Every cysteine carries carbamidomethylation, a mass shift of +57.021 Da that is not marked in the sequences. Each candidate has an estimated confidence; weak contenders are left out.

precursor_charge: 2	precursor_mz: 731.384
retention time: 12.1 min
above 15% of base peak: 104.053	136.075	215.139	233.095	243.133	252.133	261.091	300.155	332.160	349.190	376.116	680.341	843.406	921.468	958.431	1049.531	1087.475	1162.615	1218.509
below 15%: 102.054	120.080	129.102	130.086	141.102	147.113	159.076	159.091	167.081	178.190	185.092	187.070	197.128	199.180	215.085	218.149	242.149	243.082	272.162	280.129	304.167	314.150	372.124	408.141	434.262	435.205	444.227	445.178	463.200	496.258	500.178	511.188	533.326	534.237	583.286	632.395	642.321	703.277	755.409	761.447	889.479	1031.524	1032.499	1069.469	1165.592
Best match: DAIIQCEVVSSLK
Estimated confidence: almost certain, 99%
Molecular formula: C62H108N16O22S
Calculated monoisotopic mass: 1460.7545 Da
Residues whose order the peaks leave open: D1-A2, S10-L12
Marked peaks:
y(1): 147.113
y(4): 434.262
y(5): 533.326
y(6): 632.395
y(7): 761.447
y(8): 921.468
y(9): 1049.531
y(10): 1162.615
b(2): 187.070
b(3): 300.155
y(1)-H2O: 129.102
y(1)-NH3: 130.086
y(9)-H2O: 1031.524
y(9)-NH3: 1032.499
a(2): 159.076
a(3): 272.162
imm E: 102.054

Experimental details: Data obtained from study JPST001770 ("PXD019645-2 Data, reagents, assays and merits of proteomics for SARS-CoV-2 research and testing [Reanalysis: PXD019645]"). Cell line proteomes, deep-scale with peptide fractionation; LC-MS/MS on an Orbitrap Fusion Lumos; reanalysed with MaxQuant. The digesting enzyme was trypsin. Data were collected on Orbitrap Fusion Lumos.